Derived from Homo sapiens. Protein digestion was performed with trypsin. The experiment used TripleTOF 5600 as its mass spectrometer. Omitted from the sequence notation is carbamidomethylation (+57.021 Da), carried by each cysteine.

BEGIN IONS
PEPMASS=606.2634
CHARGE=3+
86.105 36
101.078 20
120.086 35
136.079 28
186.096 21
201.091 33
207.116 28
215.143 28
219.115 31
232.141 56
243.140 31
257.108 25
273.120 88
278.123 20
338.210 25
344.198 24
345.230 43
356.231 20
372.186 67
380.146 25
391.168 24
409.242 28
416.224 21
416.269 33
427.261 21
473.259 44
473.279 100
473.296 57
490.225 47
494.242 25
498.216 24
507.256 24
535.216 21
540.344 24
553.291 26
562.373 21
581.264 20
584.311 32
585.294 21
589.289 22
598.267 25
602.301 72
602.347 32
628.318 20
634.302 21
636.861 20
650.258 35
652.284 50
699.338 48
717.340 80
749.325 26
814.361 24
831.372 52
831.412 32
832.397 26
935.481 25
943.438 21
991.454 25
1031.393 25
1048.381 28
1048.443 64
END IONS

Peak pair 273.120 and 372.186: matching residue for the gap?
The spacing of 99.066 matches valine (V), whose residue mass is 99.068.

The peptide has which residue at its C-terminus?
R = arginine.

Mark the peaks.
[(232.141, "y2"), (345.230, "y3"), (416.269, "y4"), (473.279, "y5"), (717.340, "y7"), (1048.443, "y10"), (598.267, "y11 2+"), (273.120, "b3"), (372.186, "b4"), (584.311, "y6-H2O"), (585.294, "y6-NH3"), (699.338, "y7-H2O"), (814.361, "y8-NH3")]

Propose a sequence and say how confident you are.
SGQVYSFGCNDEGALGR, 0.99

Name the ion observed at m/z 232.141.
You are looking at y2 at m/z 232.141, which corresponds to the last 2 residues (GR), charge 1+.

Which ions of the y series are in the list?
y2, y3, y4, y5, y7, y10 and y11.